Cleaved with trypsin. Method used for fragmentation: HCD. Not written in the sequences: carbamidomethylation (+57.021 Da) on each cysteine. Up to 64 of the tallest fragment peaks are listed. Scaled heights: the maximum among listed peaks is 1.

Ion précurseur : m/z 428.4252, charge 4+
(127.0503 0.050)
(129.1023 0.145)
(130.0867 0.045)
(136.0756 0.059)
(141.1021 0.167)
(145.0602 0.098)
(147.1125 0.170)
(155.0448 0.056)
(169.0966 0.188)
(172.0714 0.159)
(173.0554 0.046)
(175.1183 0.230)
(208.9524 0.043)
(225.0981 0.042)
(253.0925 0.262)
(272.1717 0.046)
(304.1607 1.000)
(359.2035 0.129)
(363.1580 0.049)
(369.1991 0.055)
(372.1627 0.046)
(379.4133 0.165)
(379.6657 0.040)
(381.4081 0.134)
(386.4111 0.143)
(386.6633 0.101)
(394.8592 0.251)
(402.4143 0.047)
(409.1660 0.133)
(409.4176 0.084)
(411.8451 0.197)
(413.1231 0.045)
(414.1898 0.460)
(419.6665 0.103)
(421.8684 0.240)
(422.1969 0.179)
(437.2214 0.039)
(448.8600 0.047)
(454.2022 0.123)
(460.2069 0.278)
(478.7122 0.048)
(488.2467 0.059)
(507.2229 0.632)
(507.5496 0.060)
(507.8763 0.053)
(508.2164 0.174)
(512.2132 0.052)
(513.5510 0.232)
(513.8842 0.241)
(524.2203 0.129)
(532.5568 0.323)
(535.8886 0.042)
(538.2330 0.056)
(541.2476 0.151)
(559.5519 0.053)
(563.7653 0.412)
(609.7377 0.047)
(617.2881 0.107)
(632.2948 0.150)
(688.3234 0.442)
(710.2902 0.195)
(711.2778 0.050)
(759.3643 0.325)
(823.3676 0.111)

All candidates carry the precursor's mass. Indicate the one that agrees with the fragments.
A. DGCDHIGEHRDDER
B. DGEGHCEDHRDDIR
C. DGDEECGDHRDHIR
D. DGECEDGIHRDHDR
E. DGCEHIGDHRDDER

A
The b and y ion matches total 12 for A, 4 for B, 4 for C, 5 for D and 7 for E.

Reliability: 0.99
Marked peaks:
mz,ion
145.06,a(2)+
155.04,b(2)-H2O+
173.06,b(2)+
175.12,y(1)+
225.10,internal-DH-CO
253.09,internal-DH
304.16,y(2)+
413.12,internal-CDH
414.19,y(6)++
421.87,y(10)+++
460.21,y(11)+++
478.71,y(7)++
507.22,y(8)++
513.55,y(12)+++
513.88,y(12)+++ 13C
524.22,internal-HRDD
532.56,y(13)+++
538.23,internal-EHRD
563.77,y(9)++
632.29,y(10)++